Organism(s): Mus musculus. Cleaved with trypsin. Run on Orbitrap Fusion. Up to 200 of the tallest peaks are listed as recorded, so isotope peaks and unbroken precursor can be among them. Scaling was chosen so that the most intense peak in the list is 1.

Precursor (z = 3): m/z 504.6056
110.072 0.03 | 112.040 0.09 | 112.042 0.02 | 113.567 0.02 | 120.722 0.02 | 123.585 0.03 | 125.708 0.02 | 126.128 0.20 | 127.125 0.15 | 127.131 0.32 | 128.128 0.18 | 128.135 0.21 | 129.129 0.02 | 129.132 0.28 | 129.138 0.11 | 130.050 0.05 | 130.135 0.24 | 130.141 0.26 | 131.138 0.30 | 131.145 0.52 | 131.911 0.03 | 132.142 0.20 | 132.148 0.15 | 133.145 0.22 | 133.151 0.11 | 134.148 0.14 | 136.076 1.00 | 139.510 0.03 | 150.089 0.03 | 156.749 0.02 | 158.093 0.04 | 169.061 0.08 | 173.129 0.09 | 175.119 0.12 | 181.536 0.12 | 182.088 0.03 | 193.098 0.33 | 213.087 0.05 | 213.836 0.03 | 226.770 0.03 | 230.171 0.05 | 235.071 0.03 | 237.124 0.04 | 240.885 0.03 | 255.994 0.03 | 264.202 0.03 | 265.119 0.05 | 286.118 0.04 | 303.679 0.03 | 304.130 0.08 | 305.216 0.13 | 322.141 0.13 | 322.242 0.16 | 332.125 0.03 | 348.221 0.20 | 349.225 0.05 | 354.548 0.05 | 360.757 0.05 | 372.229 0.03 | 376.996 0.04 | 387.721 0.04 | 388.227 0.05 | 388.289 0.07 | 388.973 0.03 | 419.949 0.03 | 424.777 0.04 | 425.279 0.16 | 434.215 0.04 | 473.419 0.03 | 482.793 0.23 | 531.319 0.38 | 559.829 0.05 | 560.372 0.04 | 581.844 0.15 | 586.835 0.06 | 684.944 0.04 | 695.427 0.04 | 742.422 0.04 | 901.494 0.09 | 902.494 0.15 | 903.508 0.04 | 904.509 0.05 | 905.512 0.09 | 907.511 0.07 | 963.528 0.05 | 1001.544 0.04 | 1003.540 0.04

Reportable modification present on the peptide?
Yes, namely acetylation on the N-terminus and a TMTpro tag on K8.

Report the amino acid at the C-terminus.
Arginine (R).

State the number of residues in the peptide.
It has 10 residues.

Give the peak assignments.
* 175.12 = y1
* 360.76 = y3 2+
* 425.28 = y4 2+
* 482.79 = y5 2+
* 531.32 = y6 2+
* 581.84 = y7 2+
* 158.09 = y1-NH3
* 169.06 = b2-H2O
* 332.13 = b3-H2O
* 322.14 = a3
* 213.09 = int PD
* 237.12 = int YT-CO
* 265.12 = int YT
* 136.08 = immonium Y
* 305.22 = cleaved tag
* 126.13 = tag reporter
* 127.13 = tag reporter
* 127.13 = tag reporter
* 128.13 = tag reporter
* 128.14 = tag reporter
* 129.13 = tag reporter
* 129.13 = tag reporter
* 129.14 = tag reporter
* 130.14 = tag reporter
* 130.14 = tag reporter
* 131.14 = tag reporter
* 131.15 = tag reporter
* 132.14 = tag reporter
* 132.15 = tag reporter
* 133.15 = tag reporter
* 133.15 = tag reporter
* 134.15 = tag reporter

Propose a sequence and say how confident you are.
  (ac)-SGYTPDEK(tmtpro)LR | almost certain, 99%

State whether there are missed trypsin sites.
1 left uncut: after K8.

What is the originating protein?
NADH dehydrogenase [ubiquinone] 1 beta subcomplex subunit 6 (Ndufb6, Q3UIU2), residues 2 to 11.